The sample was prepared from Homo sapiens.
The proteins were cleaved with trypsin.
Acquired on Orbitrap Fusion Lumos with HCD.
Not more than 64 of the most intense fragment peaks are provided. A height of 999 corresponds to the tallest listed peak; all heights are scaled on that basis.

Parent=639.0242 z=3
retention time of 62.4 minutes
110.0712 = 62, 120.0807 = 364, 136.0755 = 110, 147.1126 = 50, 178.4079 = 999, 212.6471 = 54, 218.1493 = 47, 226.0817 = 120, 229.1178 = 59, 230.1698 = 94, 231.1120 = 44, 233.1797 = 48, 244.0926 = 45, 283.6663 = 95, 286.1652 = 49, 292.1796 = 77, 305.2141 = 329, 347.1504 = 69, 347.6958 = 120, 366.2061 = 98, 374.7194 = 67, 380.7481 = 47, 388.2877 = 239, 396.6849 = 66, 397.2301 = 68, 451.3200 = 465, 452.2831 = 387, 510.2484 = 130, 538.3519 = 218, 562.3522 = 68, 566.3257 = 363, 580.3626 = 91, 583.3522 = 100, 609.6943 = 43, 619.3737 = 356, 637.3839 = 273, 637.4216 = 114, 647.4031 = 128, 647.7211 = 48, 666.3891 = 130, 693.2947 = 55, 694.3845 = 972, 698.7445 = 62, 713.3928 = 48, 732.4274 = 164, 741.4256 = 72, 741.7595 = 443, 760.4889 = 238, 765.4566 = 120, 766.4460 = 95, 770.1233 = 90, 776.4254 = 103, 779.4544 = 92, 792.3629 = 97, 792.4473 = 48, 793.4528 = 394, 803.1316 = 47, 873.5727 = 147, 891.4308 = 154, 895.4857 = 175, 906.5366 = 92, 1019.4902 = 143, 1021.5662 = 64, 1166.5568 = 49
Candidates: no peptide assigned